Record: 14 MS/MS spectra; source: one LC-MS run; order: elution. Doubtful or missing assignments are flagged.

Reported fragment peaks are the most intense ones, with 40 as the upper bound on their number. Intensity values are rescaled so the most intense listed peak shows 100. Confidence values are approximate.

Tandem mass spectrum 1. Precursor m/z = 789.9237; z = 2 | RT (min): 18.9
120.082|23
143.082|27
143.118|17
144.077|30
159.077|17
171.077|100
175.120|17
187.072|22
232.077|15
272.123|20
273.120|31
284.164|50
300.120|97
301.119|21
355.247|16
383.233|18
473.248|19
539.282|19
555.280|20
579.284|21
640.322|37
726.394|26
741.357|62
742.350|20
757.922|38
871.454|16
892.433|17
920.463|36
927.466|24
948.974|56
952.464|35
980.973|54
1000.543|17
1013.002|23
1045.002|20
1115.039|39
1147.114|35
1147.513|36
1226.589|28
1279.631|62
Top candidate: no reliable match

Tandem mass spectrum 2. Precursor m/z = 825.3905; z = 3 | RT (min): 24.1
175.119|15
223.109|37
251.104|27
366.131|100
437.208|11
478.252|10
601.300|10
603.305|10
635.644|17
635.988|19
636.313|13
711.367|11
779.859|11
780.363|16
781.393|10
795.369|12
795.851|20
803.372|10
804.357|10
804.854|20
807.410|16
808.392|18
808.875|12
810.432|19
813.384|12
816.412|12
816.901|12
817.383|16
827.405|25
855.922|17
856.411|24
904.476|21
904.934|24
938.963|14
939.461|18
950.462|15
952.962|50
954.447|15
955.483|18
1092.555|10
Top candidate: no confident match

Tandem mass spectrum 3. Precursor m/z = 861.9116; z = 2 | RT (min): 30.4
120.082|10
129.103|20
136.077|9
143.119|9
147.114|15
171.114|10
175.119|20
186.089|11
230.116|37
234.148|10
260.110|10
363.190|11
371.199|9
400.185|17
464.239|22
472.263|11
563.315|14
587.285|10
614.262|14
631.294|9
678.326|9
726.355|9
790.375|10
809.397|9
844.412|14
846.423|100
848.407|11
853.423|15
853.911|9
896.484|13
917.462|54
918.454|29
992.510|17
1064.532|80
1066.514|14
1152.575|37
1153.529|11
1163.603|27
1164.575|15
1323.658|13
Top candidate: LGNN[+0.9840]C[+57.0215]VFAPADVTSEK
P(correct): 55%
Other contenders: LGN[+0.9840]NC[+57.0215]VFAPADVTSEK 40%
The fragments leave the site open.
Matched peaks (top candidate):
120.082|10 [immonium F]
129.103|20 [y1-H2O]
136.077|9 [n/a]
143.119|9 [a2]
147.114|15 [y1]
171.114|10 [b2]
175.119|20 [n/a]
186.089|11 [n/a]
230.116|37 [n/a]
234.148|10 [n/a]
260.110|10 [internal C[+57.0215]V]
363.190|11 [y3]
371.199|9 [n/a]
400.185|17 [b4]
464.239|22 [y4]
472.263|11 [n/a]
563.315|14 [n/a]
587.285|10 [n/a]
614.262|14 [n/a]
631.294|9 [n/a]
678.326|9 [n/a]
726.355|9 [n/a]
790.375|10 [n/a]
809.397|9 [n/a]
844.412|14 [n/a]
846.423|100 [y8]
848.407|11 [n/a]
853.423|15 [n/a]
853.911|9 [n/a]
896.484|13 [n/a]
917.462|54 [y9]
918.454|29 [n/a]
992.510|17 [n/a]
1064.532|80 [y10]
1066.514|14 [n/a]
1152.575|37 [n/a]
1153.529|11 [n/a]
1163.603|27 [y11]
1164.575|15 [n/a]
1323.658|13 [n/a]

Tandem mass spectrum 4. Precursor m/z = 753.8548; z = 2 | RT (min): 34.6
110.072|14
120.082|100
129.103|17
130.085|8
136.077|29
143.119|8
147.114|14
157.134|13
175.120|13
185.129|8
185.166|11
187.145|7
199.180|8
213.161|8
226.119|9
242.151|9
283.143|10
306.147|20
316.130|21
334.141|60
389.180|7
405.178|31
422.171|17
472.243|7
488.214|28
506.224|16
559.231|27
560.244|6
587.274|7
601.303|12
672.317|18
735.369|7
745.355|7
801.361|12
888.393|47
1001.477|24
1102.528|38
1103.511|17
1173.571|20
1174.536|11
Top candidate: [+27.9949]-GTFATLSELHC[+57.0215]DK
P(correct): 90%
Molecular formula: C64H99N17O23S
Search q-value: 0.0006
Matched peaks:
110.072|14 [immonium H]
120.082|100 [immonium F]
129.103|17 [y1-H2O]
130.085|8 [y1-NH3]
136.077|29 [n/a]
143.119|8 [n/a]
147.114|14 [y1]
157.134|13 [n/a]
175.120|13 [n/a]
185.129|8 [n/a]
185.166|11 [n/a]
187.145|7 [n/a]
199.180|8 [n/a]
213.161|8 [n/a]
226.119|9 [n/a]
242.151|9 [n/a]
283.143|10 [n/a]
306.147|20 [a3]
316.130|21 [b3-H2O]
334.141|60 [b3]
389.180|7 [n/a]
405.178|31 [b4]
422.171|17 [y3]
472.243|7 [n/a]
488.214|28 [b5-H2O]
506.224|16 [b5]
559.231|27 [y4]
560.244|6 [n/a]
587.274|7 [n/a]
601.303|12 [b6-H2O]
672.317|18 [y5]
735.369|7 [n/a]
745.355|7 [n/a]
801.361|12 [y6]
888.393|47 [y7]
1001.477|24 [y8]
1102.528|38 [y9]
1103.511|17 [n/a]
1173.571|20 [y10]
1174.536|11 [n/a]

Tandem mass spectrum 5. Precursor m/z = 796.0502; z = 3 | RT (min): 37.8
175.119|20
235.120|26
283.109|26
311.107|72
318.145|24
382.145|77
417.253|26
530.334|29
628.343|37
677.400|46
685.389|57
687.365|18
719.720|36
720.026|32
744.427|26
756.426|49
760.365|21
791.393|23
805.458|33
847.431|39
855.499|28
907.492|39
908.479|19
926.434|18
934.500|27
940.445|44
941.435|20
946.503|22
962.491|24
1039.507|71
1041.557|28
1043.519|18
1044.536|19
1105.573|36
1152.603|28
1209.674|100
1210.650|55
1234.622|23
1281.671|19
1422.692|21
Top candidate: NDPHLC[+57.0215]DFIETHYLNE[+14.0157]QVK
P(correct): 30%
Other contenders: NDPHLC[+57.0215]DFIETHYLNEQVK[+14.0157] 10%
The fragments leave the site open.
Matched peaks (top candidate):
175.119|20 [n/a]
235.120|26 [n/a]
283.109|26 [n/a]
311.107|72 [n/a]
318.145|24 [n/a]
382.145|77 [n/a]
417.253|26 [n/a]
530.334|29 [n/a]
628.343|37 [n/a]
677.400|46 [n/a]
685.389|57 [n/a]
687.365|18 [n/a]
719.720|36 [n/a]
720.026|32 [n/a]
744.427|26 [y6]
756.426|49 [n/a]
760.365|21 [n/a]
791.393|23 [n/a]
805.458|33 [n/a]
847.431|39 [n/a]
855.499|28 [n/a]
907.492|39 [y7]
908.479|19 [n/a]
926.434|18 [n/a]
934.500|27 [n/a]
940.445|44 [n/a]
941.435|20 [n/a]
946.503|22 [n/a]
962.491|24 [n/a]
1039.507|71 [n/a]
1041.557|28 [n/a]
1043.519|18 [n/a]
1044.536|19 [y8]
1105.573|36 [n/a]
1152.603|28 [n/a]
1209.674|100 [n/a]
1210.650|55 [n/a]
1234.622|23 [n/a]
1281.671|19 [n/a]
1422.692|21 [n/a]

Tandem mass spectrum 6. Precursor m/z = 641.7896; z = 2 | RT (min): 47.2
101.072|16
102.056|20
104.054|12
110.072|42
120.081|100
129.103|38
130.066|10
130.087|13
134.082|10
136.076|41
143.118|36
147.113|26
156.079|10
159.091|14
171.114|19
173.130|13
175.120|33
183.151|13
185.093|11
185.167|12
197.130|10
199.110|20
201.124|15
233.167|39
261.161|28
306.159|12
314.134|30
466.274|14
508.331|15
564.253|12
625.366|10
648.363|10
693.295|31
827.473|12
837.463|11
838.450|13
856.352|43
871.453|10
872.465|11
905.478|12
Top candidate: [+27.9949]-LGDLYEEEMR
P(correct): 80%
Matched peaks:
101.072|16 [n/a]
102.056|20 [immonium E]
104.054|12 [immonium M]
110.072|42 [n/a]
120.081|100 [n/a]
129.103|38 [n/a]
130.066|10 [n/a]
130.087|13 [n/a]
134.082|10 [n/a]
136.076|41 [immonium Y]
143.118|36 [n/a]
147.113|26 [n/a]
156.079|10 [n/a]
159.091|14 [n/a]
171.114|19 [a2]
173.130|13 [n/a]
175.120|33 [y1]
183.151|13 [n/a]
185.093|11 [n/a]
185.167|12 [n/a]
197.130|10 [n/a]
199.110|20 [b2]
201.124|15 [n/a]
233.167|39 [n/a]
261.161|28 [n/a]
306.159|12 [y2]
314.134|30 [b3]
466.274|14 [n/a]
508.331|15 [n/a]
564.253|12 [y4]
625.366|10 [n/a]
648.363|10 [n/a]
693.295|31 [y5]
827.473|12 [n/a]
837.463|11 [n/a]
838.450|13 [n/a]
856.352|43 [y6]
871.453|10 [n/a]
872.465|11 [n/a]
905.478|12 [n/a]

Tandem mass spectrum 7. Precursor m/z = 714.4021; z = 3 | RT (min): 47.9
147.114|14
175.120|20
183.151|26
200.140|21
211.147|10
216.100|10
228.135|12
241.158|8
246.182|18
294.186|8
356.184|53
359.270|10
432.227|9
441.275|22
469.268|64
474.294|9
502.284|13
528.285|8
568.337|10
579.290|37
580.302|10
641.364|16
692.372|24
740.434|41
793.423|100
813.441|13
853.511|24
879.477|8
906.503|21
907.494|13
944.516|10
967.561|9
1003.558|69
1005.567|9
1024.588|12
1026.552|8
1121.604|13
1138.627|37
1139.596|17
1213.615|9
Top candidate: AENGK[+28.0313]LVINGNPITIFQER
P(correct): 80%
Matched peaks:
147.114|14 [n/a]
175.120|20 [y1]
183.151|26 [internal PI-CO]
200.140|21 [internal IN-CO]
211.147|10 [internal PI]
216.100|10 [n/a]
228.135|12 [internal IN]
241.158|8 [n/a]
246.182|18 [n/a]
294.186|8 [n/a]
356.184|53 [n/a]
359.270|10 [n/a]
432.227|9 [n/a]
441.275|22 [n/a]
469.268|64 [n/a]
474.294|9 [n/a]
502.284|13 [y8^2]
528.285|8 [b5]
568.337|10 [n/a]
579.290|37 [y4]
580.302|10 [n/a]
641.364|16 [b6]
692.372|24 [y5]
740.434|41 [b7]
793.423|100 [y6]
813.441|13 [n/a]
853.511|24 [b8]
879.477|8 [n/a]
906.503|21 [y7]
907.494|13 [n/a]
944.516|10 [n/a]
967.561|9 [b9]
1003.558|69 [y8]
1005.567|9 [n/a]
1024.588|12 [b10]
1026.552|8 [n/a]
1121.604|13 [b11-NH3]
1138.627|37 [b11]
1139.596|17 [n/a]
1213.615|9 [n/a]

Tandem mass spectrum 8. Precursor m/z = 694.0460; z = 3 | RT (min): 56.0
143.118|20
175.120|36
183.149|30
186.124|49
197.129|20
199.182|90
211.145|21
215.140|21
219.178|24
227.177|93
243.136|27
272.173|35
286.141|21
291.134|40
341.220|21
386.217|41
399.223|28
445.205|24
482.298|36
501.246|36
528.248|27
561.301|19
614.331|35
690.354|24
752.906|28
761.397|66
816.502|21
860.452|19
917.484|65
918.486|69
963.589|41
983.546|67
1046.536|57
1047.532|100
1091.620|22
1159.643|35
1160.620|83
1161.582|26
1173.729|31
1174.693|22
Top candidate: [+27.9949]-YVATLGVEVHPLVFHTNR
P(correct): 40%
Matched peaks:
143.118|20 [n/a]
175.120|36 [y1]
183.149|30 [n/a]
186.124|49 [n/a]
197.129|20 [n/a]
199.182|90 [n/a]
211.145|21 [n/a]
215.140|21 [n/a]
219.178|24 [n/a]
227.177|93 [n/a]
243.136|27 [n/a]
272.173|35 [n/a]
286.141|21 [n/a]
291.134|40 [b2]
341.220|21 [n/a]
386.217|41 [n/a]
399.223|28 [n/a]
445.205|24 [b4-H2O]
482.298|36 [n/a]
501.246|36 [n/a]
528.248|27 [n/a]
561.301|19 [n/a]
614.331|35 [n/a]
690.354|24 [n/a]
752.906|28 [y13^2]
761.397|66 [n/a]
816.502|21 [n/a]
860.452|19 [n/a]
917.484|65 [n/a]
918.486|69 [n/a]
963.589|41 [n/a]
983.546|67 [y8]
1046.536|57 [n/a]
1047.532|100 [n/a]
1091.620|22 [n/a]
1159.643|35 [n/a]
1160.620|83 [n/a]
1161.582|26 [n/a]
1173.729|31 [n/a]
1174.693|22 [n/a]

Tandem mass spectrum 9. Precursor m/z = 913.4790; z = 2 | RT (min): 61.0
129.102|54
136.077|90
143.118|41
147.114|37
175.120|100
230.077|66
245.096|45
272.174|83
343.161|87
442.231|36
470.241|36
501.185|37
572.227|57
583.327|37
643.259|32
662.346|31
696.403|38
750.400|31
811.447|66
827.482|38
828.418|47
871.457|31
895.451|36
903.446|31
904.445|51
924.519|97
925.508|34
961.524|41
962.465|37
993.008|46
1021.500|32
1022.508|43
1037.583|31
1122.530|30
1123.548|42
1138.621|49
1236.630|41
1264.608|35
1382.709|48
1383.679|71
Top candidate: GLGTDEDTIIDIITH[+57.0215]R
P(correct): 75%
Matched peaks:
129.102|54 [n/a]
136.077|90 [n/a]
143.118|41 [a2]
147.114|37 [n/a]
175.120|100 [y1]
230.077|66 [n/a]
245.096|45 [n/a]
272.174|83 [n/a]
343.161|87 [n/a]
442.231|36 [n/a]
470.241|36 [y3]
501.185|37 [n/a]
572.227|57 [n/a]
583.327|37 [y4]
643.259|32 [n/a]
662.346|31 [n/a]
696.403|38 [y5]
750.400|31 [n/a]
811.447|66 [y6]
827.482|38 [n/a]
828.418|47 [y14^2]
871.457|31 [n/a]
895.451|36 [n/a]
903.446|31 [n/a]
904.445|51 [parent-H2O^2]
924.519|97 [y7]
925.508|34 [n/a]
961.524|41 [n/a]
962.465|37 [n/a]
993.008|46 [n/a]
1021.500|32 [n/a]
1022.508|43 [n/a]
1037.583|31 [y8]
1122.530|30 [n/a]
1123.548|42 [n/a]
1138.621|49 [n/a]
1236.630|41 [y10-NH3]
1264.608|35 [n/a]
1382.709|48 [y11]
1383.679|71 [n/a]

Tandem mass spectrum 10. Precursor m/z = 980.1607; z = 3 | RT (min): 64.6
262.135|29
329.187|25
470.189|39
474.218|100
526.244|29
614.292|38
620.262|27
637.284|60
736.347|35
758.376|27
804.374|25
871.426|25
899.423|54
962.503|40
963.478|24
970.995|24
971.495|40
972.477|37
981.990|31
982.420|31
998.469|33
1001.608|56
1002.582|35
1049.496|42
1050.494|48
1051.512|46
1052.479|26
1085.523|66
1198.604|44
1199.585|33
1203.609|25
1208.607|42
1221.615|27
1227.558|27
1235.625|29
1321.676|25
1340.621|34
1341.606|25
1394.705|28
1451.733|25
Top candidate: DPQEPIM[+15.9949]K[+14.0157]EEIFGPVLSVYVYPDDK
P(correct): 40%
Other contenders: DPQEP[+15.9949]IMK[+14.0157]EEIFGPVLSVYVYPDDK 15%; DPQEPIM[+15.9949]KEE[+14.0157]IFGPVLSVYVYPDDK 15%; DPQEPIM[+15.9949]KE[+14.0157]EIFGPVLSVYVYPDDK 15%
The fragments leave the site open.
Matched peaks (top candidate):
262.135|29 [y2]
329.187|25 [n/a]
470.189|39 [b4]
474.218|100 [y4]
526.244|29 [n/a]
614.292|38 [b10^2]
620.262|27 [y5-NH3]
637.284|60 [y5]
736.347|35 [y6]
758.376|27 [internal PIM[+15.9949]K[+14.0157]EE]
804.374|25 [n/a]
871.426|25 [n/a]
899.423|54 [y7]
962.503|40 [n/a]
963.478|24 [n/a]
970.995|24 [b17^2]
971.495|40 [b17^2 M+1]
972.477|37 [n/a]
981.990|31 [n/a]
982.420|31 [n/a]
998.469|33 [y8]
1001.608|56 [n/a]
1002.582|35 [n/a]
1049.496|42 [n/a]
1050.494|48 [n/a]
1051.512|46 [n/a]
1052.479|26 [n/a]
1085.523|66 [y9]
1198.604|44 [y10]
1199.585|33 [n/a]
1203.609|25 [n/a]
1208.607|42 [n/a]
1221.615|27 [n/a]
1227.558|27 [b10]
1235.625|29 [n/a]
1321.676|25 [n/a]
1340.621|34 [b11]
1341.606|25 [n/a]
1394.705|28 [y12]
1451.733|25 [y13]

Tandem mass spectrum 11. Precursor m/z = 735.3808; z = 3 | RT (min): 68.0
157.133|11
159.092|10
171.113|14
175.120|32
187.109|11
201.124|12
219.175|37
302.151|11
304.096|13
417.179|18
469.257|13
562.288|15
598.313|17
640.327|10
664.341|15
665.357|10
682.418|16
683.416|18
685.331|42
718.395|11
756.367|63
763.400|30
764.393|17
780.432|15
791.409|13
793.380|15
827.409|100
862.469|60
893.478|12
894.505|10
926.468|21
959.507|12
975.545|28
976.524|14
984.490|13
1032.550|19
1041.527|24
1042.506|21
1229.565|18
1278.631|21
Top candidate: unknown

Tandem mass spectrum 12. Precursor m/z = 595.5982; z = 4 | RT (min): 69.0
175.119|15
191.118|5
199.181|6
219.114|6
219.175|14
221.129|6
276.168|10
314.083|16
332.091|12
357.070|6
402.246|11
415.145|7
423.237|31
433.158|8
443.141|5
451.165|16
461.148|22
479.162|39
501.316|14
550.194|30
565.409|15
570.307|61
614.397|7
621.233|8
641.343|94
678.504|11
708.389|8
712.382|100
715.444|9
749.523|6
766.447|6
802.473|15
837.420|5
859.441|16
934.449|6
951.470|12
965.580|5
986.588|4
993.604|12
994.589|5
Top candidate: K[+14.0157]PLVIIAEDVDGEALSTLVLNR
P(correct): 80%
Matched peaks:
175.119|15 [y1]
191.118|5 [n/a]
199.181|6 [n/a]
219.114|6 [n/a]
219.175|14 [n/a]
221.129|6 [n/a]
276.168|10 [n/a]
314.083|16 [n/a]
332.091|12 [n/a]
357.070|6 [n/a]
402.246|11 [y3]
415.145|7 [n/a]
423.237|31 [n/a]
433.158|8 [n/a]
443.141|5 [n/a]
451.165|16 [n/a]
461.148|22 [n/a]
479.162|39 [n/a]
501.316|14 [y4]
550.194|30 [n/a]
565.409|15 [b5]
570.307|61 [n/a]
614.397|7 [y5]
621.233|8 [n/a]
641.343|94 [n/a]
678.504|11 [b6]
708.389|8 [n/a]
712.382|100 [n/a]
715.444|9 [y6]
749.523|6 [b7]
766.447|6 [n/a]
802.473|15 [y7]
837.420|5 [n/a]
859.441|16 [n/a]
934.449|6 [n/a]
951.470|12 [n/a]
965.580|5 [n/a]
986.588|4 [y9]
993.604|12 [b9]
994.589|5 [n/a]

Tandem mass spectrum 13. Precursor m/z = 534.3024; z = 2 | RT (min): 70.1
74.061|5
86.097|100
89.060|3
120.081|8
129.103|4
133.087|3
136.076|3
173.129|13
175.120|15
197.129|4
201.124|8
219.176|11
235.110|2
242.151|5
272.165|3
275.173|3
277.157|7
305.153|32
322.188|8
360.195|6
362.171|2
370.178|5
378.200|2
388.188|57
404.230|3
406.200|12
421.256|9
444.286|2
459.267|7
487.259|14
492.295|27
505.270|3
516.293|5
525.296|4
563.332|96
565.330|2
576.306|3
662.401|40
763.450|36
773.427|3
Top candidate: [+27.9949]-YLTVAAVFR
P(correct): 90%
Molecular formula: C51H78N12O13
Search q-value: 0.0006
Matched peaks:
74.061|5 [immonium T]
86.097|100 [immonium L/I]
89.060|3 [n/a]
120.081|8 [immonium F]
129.103|4 [n/a]
133.087|3 [n/a]
136.076|3 [immonium Y]
173.129|13 [internal TV-CO]
175.120|15 [y1]
197.129|4 [n/a]
201.124|8 [internal TV]
219.176|11 [n/a]
235.110|2 [n/a]
242.151|5 [internal VAA]
272.165|3 [n/a]
275.173|3 [n/a]
277.157|7 [a2]
305.153|32 [b2]
322.188|8 [y2]
360.195|6 [n/a]
362.171|2 [n/a]
370.178|5 [n/a]
378.200|2 [a3]
388.188|57 [b3-H2O]
404.230|3 [y3-NH3]
406.200|12 [b3]
421.256|9 [y3]
444.286|2 [n/a]
459.267|7 [n/a]
487.259|14 [b4-H2O]
492.295|27 [y4]
505.270|3 [b4]
516.293|5 [n/a]
525.296|4 [parent-H2O^2]
563.332|96 [y5]
565.330|2 [n/a]
576.306|3 [b5]
662.401|40 [y6]
763.450|36 [y7]
773.427|3 [n/a]

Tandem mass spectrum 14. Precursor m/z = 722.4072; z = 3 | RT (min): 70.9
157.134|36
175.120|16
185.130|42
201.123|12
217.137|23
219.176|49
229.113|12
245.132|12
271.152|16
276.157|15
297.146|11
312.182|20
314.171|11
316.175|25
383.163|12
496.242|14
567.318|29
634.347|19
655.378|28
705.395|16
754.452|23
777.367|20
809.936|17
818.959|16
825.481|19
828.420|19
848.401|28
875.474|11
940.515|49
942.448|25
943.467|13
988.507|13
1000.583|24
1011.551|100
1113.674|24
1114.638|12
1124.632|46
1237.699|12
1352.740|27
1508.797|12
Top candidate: LDPLKSHKPEPPVAGPGRGGR
P(correct): 25%
Other contenders: GLK[+14.0157]NVFDEAILAALEPPEPK 10%
More than one peptide fits the precursor and some of the fragments.
Matched peaks (top candidate):
157.134|36 [n/a]
175.120|16 [y1]
185.130|42 [n/a]
201.123|12 [a2]
217.137|23 [n/a]
219.176|49 [n/a]
229.113|12 [n/a]
245.132|12 [n/a]
271.152|16 [y3-H2O]
276.157|15 [n/a]
297.146|11 [n/a]
312.182|20 [n/a]
314.171|11 [n/a]
316.175|25 [n/a]
383.163|12 [n/a]
496.242|14 [n/a]
567.318|29 [n/a]
634.347|19 [n/a]
655.378|28 [n/a]
705.395|16 [n/a]
754.452|23 [n/a]
777.367|20 [n/a]
809.936|17 [n/a]
818.959|16 [n/a]
825.481|19 [n/a]
828.420|19 [n/a]
848.401|28 [n/a]
875.474|11 [n/a]
940.515|49 [n/a]
942.448|25 [n/a]
943.467|13 [n/a]
988.507|13 [n/a]
1000.583|24 [n/a]
1011.551|100 [n/a]
1113.674|24 [n/a]
1114.638|12 [n/a]
1124.632|46 [n/a]
1237.699|12 [n/a]
1352.740|27 [n/a]
1508.797|12 [n/a]

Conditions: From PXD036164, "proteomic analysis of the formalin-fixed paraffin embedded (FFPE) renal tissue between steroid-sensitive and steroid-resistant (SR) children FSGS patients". Species of origin: Homo sapiens. Sample conditions: material: kidney biopsy, formalin-fixed paraffin-embedded; clinical group: focal segmental glomerulosclerosis (children). Protease for the digest: trypsin. Peptides were fragmented with HCD and the spectra were recorded on Q Exactive HF.